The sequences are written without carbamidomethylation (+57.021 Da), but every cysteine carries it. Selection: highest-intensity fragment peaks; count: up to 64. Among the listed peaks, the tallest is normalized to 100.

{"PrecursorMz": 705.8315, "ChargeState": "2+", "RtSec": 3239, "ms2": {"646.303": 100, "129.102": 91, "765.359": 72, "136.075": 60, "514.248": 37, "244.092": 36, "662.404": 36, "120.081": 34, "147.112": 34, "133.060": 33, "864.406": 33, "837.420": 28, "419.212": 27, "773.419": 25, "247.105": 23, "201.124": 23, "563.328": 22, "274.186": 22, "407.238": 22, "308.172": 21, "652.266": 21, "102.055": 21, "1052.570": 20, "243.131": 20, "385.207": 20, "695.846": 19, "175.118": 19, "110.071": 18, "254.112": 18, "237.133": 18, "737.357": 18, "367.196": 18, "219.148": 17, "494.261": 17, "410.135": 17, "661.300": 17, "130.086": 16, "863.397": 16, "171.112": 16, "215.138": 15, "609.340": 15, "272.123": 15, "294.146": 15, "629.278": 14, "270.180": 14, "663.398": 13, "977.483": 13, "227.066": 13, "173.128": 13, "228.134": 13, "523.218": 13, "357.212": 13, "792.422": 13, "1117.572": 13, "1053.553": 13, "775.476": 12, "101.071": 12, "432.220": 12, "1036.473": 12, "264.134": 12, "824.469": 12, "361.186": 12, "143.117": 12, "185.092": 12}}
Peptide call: NKDMYIPSSLEN (0.75); else something unlisted (0.25)
Precursor neutral mass: 1409.648 Da
Explained peaks:
immonium E	102.06
y1	133.06
immonium Y	136.08
y2-H2O	244.09
internal PSS-H2O	254.11
internal PSS	272.12
internal IPSS	385.21
internal DMY	410.14
internal PSSLE	514.25
internal DMYI	523.22
y6-NH3	629.28
y6	646.30
a6	737.36
b6	765.36
b9	1036.47

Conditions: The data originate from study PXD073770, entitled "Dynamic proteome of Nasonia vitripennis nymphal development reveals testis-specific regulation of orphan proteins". Organism(s): Nasonia vitripennis. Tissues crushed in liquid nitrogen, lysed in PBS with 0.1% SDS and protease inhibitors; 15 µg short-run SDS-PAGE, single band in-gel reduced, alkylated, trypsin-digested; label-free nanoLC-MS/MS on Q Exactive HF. The sample was digested using trypsin. MS instrument: Q Exactive HF.